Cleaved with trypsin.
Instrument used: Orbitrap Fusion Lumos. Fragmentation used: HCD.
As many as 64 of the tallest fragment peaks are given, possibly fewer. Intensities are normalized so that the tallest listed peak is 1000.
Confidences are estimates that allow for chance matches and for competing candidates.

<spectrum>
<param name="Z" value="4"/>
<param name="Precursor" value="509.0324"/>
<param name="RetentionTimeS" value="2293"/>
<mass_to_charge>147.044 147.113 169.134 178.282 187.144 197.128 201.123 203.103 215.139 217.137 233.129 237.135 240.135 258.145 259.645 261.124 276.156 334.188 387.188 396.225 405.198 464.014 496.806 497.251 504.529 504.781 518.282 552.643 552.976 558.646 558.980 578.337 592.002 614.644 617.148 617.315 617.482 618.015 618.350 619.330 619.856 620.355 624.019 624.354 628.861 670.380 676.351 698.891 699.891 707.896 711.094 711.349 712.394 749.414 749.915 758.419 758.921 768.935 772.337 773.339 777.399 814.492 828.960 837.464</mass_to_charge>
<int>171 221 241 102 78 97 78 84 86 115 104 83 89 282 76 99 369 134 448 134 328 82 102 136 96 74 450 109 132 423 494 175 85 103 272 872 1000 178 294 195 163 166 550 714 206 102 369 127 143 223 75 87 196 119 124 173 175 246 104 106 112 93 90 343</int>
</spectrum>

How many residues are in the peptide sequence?
The peptide is 17 residues long.

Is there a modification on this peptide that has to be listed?
No.

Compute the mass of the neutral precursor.
2032.100 Da. Working: subtract the proton mass 1.00728 from the m/z, then multiply by 4.

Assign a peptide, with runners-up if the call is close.
  YPVHIYRLLTTGTIEEK - 99%

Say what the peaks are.
y1 = 147.113, internal PV-CO = 169.134, internal LT-CO = 187.144, internal PV = 197.128, y3++ = 203.103, internal LT = 215.139, a2 = 233.129, internal VH = 237.135, y2-H2O = 258.145, y4++ = 259.645, b2 = 261.124, y2 = 276.156, internal PVH = 334.188, y3-H2O = 387.188, y3 = 405.198, b4 = 497.251, precursor-H2O++++ = 504.529, precursor-NH3++++ = 504.781, y4 = 518.282, y14+++ = 558.646, y14+++ isotope = 558.980, b9++ = 578.337, y5 = 619.330, b10-H2O++ = 619.856, b10-H2O++ isotope = 620.355, y16+++ = 624.019, y16+++ isotope = 624.354, b10++ = 628.861, b11-H2O++ = 670.380, y6 = 676.351, b12-H2O++ = 698.891, b12++ = 707.896, y12++ = 712.394, b13-H2O++ = 749.414, b13-H2O++ isotope = 749.915, b13++ = 758.419, b13++ isotope = 758.921, y13++ = 768.935, y7 = 777.399, y14++ = 837.464